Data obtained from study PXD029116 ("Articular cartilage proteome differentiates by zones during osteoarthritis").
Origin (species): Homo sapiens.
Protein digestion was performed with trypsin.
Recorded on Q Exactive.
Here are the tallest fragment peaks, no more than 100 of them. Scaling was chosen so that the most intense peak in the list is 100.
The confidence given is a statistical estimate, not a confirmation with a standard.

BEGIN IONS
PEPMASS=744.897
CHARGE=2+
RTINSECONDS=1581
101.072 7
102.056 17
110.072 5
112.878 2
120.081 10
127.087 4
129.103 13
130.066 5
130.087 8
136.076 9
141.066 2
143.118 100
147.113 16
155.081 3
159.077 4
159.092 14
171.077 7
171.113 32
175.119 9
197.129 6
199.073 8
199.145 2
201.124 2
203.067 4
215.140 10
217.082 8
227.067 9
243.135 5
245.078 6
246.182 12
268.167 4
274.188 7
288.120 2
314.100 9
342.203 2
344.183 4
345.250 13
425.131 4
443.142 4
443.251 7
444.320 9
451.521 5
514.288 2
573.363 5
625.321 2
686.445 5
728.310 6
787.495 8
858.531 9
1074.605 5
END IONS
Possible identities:
#1 GIEDSEATLEVVVK: high
Calculated monoisotopic mass: 1487.7719 Da
Matched intensity: 72%
Species: Homo sapiens
Neutral mass: 1487.779 Da
Stretches of unproven order: G1-I2, E3-D4, S5-E6
Peaks accounted for: 143.118 (a2); 171.113 (b2); 102.056 (immonium E); 147.113 (y1); 129.103 (y1-H2O); 345.250 (y3); 246.182 (y2); 215.140 (int. TL); 858.531 (y8); 227.067 (int. ED-H2O); 444.320 (y4); 217.082 (int. SE); 199.073 (int. SE-H2O); 130.087 (y1-NH3); 787.495 (y7); 443.251 (int. TLEV); 245.078 (int. ED); 197.129 (int. TL-H2O); 243.135 (int. IE); 686.445 (y6); 573.363 (y5); 1074.605 (y10); 344.183 (int. TLE); 203.067 (int. DS); 288.120 (int. SEA); 342.203 (int. LEV); 199.145 (int. VV)